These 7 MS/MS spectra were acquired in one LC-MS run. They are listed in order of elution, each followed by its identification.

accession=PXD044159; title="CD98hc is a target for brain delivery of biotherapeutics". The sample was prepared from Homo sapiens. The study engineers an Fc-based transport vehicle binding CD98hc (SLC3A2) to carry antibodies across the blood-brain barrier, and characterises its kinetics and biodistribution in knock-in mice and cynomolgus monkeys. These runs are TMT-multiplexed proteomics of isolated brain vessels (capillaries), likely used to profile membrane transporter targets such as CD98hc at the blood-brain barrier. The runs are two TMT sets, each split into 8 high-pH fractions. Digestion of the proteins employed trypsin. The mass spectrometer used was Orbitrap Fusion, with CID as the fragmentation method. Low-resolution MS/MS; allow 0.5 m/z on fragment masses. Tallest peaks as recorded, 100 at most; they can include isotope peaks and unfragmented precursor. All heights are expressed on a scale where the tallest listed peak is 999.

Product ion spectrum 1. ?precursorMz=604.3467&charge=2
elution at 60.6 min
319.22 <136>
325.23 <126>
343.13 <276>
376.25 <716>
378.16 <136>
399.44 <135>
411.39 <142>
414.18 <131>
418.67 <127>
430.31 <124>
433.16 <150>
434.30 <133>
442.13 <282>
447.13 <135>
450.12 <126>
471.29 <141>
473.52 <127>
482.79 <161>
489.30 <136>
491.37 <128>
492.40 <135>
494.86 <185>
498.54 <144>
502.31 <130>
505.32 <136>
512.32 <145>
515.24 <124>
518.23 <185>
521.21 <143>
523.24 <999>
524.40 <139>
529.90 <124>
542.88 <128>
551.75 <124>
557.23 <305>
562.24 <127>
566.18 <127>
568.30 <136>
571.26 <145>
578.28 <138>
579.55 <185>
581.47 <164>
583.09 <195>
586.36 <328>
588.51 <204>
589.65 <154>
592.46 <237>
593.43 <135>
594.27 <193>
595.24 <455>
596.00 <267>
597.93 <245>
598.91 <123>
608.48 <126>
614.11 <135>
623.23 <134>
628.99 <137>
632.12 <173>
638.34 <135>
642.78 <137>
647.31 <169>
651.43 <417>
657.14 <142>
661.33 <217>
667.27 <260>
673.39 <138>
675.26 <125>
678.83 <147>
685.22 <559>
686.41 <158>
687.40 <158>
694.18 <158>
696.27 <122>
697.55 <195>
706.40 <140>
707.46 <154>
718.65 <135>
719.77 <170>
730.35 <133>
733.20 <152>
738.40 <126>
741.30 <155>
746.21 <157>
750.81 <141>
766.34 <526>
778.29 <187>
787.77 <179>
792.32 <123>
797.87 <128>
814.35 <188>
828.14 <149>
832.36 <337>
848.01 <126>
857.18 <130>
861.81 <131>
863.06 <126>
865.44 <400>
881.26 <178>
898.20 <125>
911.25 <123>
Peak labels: {"376.25": "y1", "523.24": "y2", "594.27": "y3", "651.43": "y4", "766.34": "y5", "865.44": "y6", "343.13": "b4", "442.13": "b5", "557.23": "b6", "685.22": "b8", "832.36": "b9", "667.27": "b8-H2O", "814.35": "b9-H2O", "595.24": "p-H2O++", "524.40": "y2 13C", "686.41": "b8 13C"}
Peptide: ATAVVDGAFK(+229.16) [firm]
Modifications: a TMT 6/10/11-plex tag on K10; Calculated mass: 1206.6811 Da; Error: -1.9 ppm; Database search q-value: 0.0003; Species: Homo sapiens

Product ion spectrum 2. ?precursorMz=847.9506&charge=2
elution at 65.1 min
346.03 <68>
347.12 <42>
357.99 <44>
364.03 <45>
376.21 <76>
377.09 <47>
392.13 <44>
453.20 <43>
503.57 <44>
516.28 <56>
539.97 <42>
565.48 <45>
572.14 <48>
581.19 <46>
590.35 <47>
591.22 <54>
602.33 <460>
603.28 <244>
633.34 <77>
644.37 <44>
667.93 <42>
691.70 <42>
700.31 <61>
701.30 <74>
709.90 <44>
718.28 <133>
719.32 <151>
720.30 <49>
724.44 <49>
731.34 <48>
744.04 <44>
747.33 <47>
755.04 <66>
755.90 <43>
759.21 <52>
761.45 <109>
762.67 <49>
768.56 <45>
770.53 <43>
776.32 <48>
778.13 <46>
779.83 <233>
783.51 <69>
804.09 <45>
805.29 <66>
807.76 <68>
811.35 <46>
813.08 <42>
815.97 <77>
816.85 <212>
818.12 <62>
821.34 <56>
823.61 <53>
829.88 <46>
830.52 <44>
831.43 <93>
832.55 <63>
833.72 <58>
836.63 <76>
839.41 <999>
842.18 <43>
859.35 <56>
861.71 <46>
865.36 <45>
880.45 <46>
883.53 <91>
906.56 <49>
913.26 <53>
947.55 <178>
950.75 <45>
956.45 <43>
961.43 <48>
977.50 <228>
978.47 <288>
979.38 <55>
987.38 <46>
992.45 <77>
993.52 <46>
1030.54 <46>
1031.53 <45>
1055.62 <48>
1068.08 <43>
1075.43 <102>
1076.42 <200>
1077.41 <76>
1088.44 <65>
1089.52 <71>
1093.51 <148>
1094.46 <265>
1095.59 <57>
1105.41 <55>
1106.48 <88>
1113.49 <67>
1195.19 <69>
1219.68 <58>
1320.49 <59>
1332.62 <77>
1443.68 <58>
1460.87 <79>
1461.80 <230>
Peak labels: {"376.21": "y1", "602.33": "y3", "880.45": "y5", "977.50": "y6", "779.83": "y11++", "590.35": "b5", "718.28": "b6", "978.47": "b8", "1093.51": "b9", "346.03": "b3-H2O", "701.30": "b6-NH3", "961.43": "b8-NH3", "1075.43": "b9-H2O", "1076.42": "b9-NH3", "839.41": "p-H2O++", "603.28": "y3 13C", "979.38": "b8 13C", "1077.41": "b9-NH3 13C"}
Peptide: HPELLQPYDPEK(+229.16) [firm]
Modifications: a TMT 6/10/11-plex tag on K12; Calculated mass: 1693.8878 Da; Error: -0.7 ppm; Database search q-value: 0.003; Species: Homo sapiens

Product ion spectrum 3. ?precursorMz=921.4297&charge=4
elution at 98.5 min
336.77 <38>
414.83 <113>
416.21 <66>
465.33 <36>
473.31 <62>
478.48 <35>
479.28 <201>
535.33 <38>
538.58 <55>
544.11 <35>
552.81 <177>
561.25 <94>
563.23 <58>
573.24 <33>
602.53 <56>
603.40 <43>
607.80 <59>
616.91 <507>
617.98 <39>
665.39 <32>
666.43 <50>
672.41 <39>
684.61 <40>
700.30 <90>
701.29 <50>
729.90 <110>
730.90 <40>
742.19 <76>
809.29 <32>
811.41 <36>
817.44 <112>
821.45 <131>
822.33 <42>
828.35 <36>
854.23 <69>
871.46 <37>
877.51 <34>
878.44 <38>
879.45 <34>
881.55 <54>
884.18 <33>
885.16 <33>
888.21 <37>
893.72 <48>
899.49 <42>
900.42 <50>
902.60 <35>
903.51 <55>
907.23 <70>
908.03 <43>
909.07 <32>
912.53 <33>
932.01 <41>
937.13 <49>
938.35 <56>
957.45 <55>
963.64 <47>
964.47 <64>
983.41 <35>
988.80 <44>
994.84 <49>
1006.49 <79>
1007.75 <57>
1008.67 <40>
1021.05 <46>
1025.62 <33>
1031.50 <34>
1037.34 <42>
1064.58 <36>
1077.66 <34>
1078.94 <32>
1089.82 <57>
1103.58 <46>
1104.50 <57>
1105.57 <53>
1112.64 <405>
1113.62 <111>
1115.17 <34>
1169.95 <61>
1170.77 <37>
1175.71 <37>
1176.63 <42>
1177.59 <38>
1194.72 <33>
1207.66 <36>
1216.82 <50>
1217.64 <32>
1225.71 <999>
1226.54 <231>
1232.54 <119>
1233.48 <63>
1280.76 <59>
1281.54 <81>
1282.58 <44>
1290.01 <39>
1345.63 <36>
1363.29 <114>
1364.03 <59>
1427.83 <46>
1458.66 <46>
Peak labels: {"666.43": "y5", "821.45": "y14++", "1112.64": "y20++", "1225.71": "y22++", "817.44": "y22+++", "1363.29": "y24++", "416.21": "b2", "563.23": "b3", "700.30": "b4", "828.35": "b5", "414.83": "b5++", "957.45": "b6", "479.28": "b6++", "1104.50": "b7", "552.81": "b7++", "1232.54": "b8", "616.91": "b8++", "1458.66": "b10", "729.90": "b10++", "701.29": "b4 13C", "1233.48": "b8 13C"}
Peptide: (+229.16)-GEFHQEFQPEPSLLGDSTNSGEERDQFTDR picked at isotope +1 [good]
Modifications: a TMT 6/10/11-plex tag on the N-terminus; Calculated mass: 3680.6818 Da; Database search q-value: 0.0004; Species: Homo sapiens

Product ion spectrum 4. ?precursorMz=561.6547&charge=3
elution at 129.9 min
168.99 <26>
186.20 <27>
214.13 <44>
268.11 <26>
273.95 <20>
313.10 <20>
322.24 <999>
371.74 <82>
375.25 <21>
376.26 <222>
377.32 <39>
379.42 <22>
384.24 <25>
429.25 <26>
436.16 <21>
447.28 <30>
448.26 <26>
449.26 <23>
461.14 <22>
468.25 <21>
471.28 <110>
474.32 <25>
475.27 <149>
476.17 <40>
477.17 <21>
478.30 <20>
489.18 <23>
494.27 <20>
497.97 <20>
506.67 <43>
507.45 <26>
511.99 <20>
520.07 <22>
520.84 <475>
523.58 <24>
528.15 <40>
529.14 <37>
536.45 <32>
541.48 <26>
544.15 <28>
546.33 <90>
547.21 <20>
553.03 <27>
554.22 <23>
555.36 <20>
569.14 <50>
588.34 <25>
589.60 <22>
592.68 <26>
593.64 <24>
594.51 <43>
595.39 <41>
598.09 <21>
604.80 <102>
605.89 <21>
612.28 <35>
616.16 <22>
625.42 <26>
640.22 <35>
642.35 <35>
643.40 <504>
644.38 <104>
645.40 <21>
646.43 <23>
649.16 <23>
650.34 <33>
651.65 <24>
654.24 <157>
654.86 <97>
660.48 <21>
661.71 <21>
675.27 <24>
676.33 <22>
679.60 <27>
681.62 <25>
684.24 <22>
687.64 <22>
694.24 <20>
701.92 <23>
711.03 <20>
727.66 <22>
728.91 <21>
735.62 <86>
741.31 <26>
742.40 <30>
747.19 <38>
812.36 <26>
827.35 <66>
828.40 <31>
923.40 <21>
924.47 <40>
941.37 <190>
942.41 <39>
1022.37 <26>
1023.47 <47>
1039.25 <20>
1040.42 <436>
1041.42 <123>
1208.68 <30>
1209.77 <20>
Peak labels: {"376.26": "y1", "475.27": "y2", "546.33": "y3", "643.40": "y4", "322.24": "y4++", "742.40": "y5", "650.34": "y10++", "735.62": "y12++", "214.13": "b2", "384.24": "b4", "612.28": "b6", "741.31": "b7", "812.36": "b8", "941.37": "b9", "471.28": "b9++", "1040.42": "b10", "520.84": "b10++", "604.80": "b12++", "654.24": "b13++", "625.42": "y4-H2O", "377.32": "y1 13C", "476.17": "y2 13C", "547.21": "y3 13C", "644.38": "y4 13C", "942.41": "b9 13C", "1041.42": "b10 13C"}
Peptide: NVGLDIEAEVPAVK(+229.16) [firm]
Modifications: a TMT 6/10/11-plex tag on K14; Calculated mass: 1681.9453 Da; Error: -1.8 ppm; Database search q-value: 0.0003; Species: Homo sapiens

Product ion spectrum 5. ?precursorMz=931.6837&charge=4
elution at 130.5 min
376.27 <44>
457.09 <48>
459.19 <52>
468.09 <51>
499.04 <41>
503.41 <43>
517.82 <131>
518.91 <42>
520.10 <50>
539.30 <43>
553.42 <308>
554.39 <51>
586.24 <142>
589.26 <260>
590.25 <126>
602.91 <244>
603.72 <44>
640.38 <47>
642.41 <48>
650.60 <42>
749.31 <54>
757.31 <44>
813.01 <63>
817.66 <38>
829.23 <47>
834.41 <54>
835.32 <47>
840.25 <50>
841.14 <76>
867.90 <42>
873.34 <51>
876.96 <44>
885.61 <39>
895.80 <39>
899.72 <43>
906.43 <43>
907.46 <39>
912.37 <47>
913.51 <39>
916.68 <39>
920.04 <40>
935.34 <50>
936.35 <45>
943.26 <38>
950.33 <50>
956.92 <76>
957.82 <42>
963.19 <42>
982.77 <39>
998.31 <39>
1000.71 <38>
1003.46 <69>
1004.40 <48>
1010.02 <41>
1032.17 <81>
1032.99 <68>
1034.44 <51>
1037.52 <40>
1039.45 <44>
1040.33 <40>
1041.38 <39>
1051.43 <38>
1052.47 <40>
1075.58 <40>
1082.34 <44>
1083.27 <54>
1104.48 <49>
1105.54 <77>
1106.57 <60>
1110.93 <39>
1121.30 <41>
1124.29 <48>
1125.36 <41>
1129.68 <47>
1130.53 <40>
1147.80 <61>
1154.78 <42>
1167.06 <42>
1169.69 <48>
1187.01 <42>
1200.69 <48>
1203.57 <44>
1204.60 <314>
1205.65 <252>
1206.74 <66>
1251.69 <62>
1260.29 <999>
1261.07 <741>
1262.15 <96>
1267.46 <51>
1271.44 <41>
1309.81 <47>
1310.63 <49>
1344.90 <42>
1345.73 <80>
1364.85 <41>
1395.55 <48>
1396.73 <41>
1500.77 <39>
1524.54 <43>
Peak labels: {"589.26": "y5", "749.31": "y6", "1032.17": "y18++", "1260.29": "y22++", "586.24": "b4", "935.34": "b7", "1034.44": "b8", "517.82": "b8++", "1105.54": "b9", "553.42": "b9++", "1204.60": "b10", "602.91": "b10++", "590.25": "y5 13C", "1106.57": "b9 13C", "1205.65": "b10 13C"}
Peptide: (+229.16)-VSGISM(+15.99)DVAVPEETGQDPALEVEQC(+57.02)SC(+57.02)PPGYR picked at isotope +1 [good]
Modifications: a TMT 6/10/11-plex tag on the N-terminus, oxidation on M6, carbamidomethylation on C25 and carbamidomethylation on C27; Calculated mass: 3721.7113 Da; Species: Homo sapiens

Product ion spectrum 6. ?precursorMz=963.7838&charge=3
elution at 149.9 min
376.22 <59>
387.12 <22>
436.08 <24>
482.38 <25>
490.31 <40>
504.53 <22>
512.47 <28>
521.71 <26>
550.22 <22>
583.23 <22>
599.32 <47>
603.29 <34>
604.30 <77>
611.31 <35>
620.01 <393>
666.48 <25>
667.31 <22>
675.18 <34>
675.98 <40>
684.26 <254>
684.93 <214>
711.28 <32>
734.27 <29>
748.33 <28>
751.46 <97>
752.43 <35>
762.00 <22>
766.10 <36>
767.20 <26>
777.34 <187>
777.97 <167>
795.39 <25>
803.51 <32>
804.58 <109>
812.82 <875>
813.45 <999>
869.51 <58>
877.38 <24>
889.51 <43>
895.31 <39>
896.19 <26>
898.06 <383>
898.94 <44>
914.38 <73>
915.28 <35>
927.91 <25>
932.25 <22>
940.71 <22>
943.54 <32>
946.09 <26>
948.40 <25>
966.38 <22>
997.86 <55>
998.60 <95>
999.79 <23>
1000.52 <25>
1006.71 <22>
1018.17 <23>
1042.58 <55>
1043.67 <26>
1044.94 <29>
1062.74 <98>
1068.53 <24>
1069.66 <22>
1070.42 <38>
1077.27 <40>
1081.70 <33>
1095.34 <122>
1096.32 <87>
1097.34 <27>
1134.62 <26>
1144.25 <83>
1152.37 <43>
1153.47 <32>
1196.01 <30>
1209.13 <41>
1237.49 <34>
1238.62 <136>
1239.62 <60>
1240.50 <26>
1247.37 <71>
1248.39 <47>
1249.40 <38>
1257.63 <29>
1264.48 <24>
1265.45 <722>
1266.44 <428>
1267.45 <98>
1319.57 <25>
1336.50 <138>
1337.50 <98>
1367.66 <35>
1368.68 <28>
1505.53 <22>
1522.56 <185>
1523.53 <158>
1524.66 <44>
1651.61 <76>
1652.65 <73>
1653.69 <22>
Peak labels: {"376.22": "y1", "490.31": "y2", "604.30": "y3", "751.46": "y4", "914.38": "y5", "1042.58": "y6", "1238.62": "y8", "620.01": "y8++", "1367.66": "y9", "684.26": "y9++", "777.34": "y10++", "812.82": "y11++", "869.51": "y12++", "898.06": "y13++", "1062.74": "y16++", "1144.25": "y17++", "603.29": "b5", "895.31": "b7", "966.38": "b8", "1095.34": "b9", "1152.37": "b10", "1265.45": "b11", "1336.50": "b12", "1522.56": "b13", "1651.61": "b14", "804.58": "y11-NH3++", "752.43": "y4 13C", "896.19": "b7 13C", "915.28": "y5 13C", "1043.67": "y6 13C", "1096.32": "b9 13C", "1153.47": "b10 13C", "1239.62": "y8 13C", "1266.44": "b11 13C", "1337.50": "b12 13C", "1368.68": "y9 13C", "1523.53": "b13 13C", "1652.65": "b14 13C"}
Peptide: SEQEEYEAEGIAWEPVQYFNNK(+229.16) [firm]
Modifications: a TMT 6/10/11-plex tag on K22; Calculated mass: 2888.3344 Da; Error: -1.7 ppm; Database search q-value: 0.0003; Species: Homo sapiens

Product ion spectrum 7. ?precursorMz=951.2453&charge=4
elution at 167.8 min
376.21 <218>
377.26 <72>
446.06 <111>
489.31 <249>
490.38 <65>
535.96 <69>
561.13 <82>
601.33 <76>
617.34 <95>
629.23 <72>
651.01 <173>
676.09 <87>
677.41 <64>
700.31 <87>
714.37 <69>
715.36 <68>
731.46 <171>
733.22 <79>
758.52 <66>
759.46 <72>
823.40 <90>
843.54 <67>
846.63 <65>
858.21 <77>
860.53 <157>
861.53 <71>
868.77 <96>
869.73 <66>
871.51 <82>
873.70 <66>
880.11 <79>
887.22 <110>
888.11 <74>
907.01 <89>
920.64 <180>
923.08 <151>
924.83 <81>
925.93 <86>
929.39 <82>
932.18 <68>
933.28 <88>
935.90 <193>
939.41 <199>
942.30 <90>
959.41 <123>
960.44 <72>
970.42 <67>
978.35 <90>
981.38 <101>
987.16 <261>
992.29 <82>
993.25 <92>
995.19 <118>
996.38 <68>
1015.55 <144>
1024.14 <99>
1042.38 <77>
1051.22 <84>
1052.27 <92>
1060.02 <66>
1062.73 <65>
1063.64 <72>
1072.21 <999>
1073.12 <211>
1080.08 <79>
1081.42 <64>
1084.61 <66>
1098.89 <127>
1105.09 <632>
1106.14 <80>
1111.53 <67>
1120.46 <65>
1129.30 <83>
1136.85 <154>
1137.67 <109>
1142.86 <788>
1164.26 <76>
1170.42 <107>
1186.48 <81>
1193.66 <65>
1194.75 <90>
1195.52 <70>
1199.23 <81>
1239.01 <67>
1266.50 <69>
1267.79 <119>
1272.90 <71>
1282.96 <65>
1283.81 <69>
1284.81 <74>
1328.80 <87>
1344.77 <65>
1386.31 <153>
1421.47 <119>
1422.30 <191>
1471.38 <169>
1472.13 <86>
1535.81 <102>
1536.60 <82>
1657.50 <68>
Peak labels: {"376.21": "y1", "489.31": "y2", "617.34": "y3", "731.46": "y4", "860.53": "y5", "959.41": "y6", "535.96": "b7++", "601.33": "b8++", "651.01": "b9++", "758.52": "b11++", "823.40": "b12++", "923.08": "b14++", "987.16": "b15++", "1015.55": "b16++", "1072.21": "b17++", "1120.46": "b18++", "1164.26": "b19++", "1328.80": "b22++", "1386.31": "b23++", "1471.38": "b25++", "1535.81": "b26++", "714.37": "y4-NH3", "1111.53": "b18-H2O++", "377.26": "y1 13C", "490.38": "y2 13C", "861.53": "y5 13C", "960.44": "y6 13C"}
Peptide: (+229.16)-REVLVEDMVSQEEAQGLPSSELDAVENQLK(+229.16) picked at isotope +1 [firm]
Modifications: a TMT 6/10/11-plex tag on the N-terminus and a TMT 6/10/11-plex tag on K30; Calculated mass: 3799.9555 Da; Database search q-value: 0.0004; Species: Homo sapiens